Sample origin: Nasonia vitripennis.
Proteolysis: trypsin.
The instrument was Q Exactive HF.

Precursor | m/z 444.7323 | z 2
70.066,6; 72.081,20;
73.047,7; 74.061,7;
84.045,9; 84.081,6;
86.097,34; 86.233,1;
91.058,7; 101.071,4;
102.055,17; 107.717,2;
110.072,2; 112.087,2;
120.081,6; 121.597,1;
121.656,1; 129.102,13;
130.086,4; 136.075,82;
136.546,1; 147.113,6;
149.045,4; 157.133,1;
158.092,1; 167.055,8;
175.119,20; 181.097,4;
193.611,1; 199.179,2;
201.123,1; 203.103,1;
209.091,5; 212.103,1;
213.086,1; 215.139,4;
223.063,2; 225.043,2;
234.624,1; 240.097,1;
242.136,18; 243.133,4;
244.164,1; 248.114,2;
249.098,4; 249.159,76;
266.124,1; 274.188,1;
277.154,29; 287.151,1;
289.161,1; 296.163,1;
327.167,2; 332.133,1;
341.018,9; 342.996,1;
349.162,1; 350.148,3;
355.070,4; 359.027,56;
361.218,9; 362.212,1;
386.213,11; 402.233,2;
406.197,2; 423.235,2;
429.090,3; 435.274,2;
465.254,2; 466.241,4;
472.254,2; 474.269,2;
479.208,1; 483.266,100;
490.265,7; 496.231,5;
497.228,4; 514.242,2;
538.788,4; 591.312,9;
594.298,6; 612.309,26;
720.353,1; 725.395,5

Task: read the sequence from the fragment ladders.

Precursor (2+) at m/z 444.7323: neutral mass 887.450 Da.

y series (read from the C-terminus; start 19.018, water plus a proton):
y1 175.119: +156.101 = R
y2 289.161: +114.042 = N
y3 386.213: +97.052 = P
y4 483.266: +97.053 = P
y5 612.309: +129.043 = E
y6 725.395: +113.086 = L/I
From the last y ion up to MH+: 163.06 = Y

b series | from N-terminus | start H+ (1.007):
b2 277.154: +276.147 = tentatively L/I + Y, order unknown
b3 406.197: +129.043 = E

The assignment is YLEPPNR, and calculation gives its mass as 887.450 Da. The masses do not tell L from I, so that choice is not read from the ladders.

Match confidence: confident, 99%
Peak annotations:
70.066,immonium P
84.045,immonium E-H2O
86.097,immonium L/I
102.055,immonium E
112.087,immonium R-NH3
136.075,immonium Y
158.092,y1-NH3
175.119,y1
212.103,int PN
215.139,int LE-CO
242.136,y4²⁺
243.133,int LE
249.159,a2
277.154,b2
289.161,y2
386.213,y3
406.197,b3
465.254,y4-H2O
466.241,y4-NH3
483.266,y4
594.298,y5-H2O
612.309,y5
725.395,y6